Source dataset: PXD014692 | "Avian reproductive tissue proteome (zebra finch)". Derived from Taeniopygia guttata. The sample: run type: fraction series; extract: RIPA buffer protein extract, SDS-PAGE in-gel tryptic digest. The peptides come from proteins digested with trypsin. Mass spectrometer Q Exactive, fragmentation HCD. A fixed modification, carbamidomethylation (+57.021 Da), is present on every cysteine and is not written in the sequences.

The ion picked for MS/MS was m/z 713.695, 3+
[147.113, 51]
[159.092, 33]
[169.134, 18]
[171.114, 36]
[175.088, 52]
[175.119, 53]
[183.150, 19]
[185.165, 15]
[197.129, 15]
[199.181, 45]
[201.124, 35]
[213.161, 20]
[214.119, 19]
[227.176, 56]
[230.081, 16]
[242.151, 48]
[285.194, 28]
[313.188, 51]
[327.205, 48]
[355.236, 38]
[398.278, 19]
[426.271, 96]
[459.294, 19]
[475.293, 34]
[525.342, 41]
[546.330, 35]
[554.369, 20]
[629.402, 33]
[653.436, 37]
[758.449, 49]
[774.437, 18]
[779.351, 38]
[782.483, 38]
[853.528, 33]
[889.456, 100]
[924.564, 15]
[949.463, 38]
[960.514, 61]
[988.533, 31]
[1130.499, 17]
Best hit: YM(+15.99)NSGPIVAM(+15.99)VWEGLNVVK
P(correct): 0.80
Competing matches: YM(+15.99)NSGPIVAMVW(+15.99)EGLNVVK (prob. 0.10)
The site of the modification is ambiguous.
Ions assigned for the first candidate: 147.113 = y1; 459.294 = y4; 629.402 = y6; 758.449 = y7; 779.351 = b7; 949.463 = b9; 159.092 = imm W
Probable second peptide in the scan: KVAAALVEAANNVDDLAGALSK, charge 3, m/z 714.06; its peaks: 475.293 = y5; 546.330 = y6; 554.369 = b6; 653.436 = b7; 774.437 = y8; 782.483 = b8; 924.564 = b10; 988.533 = y10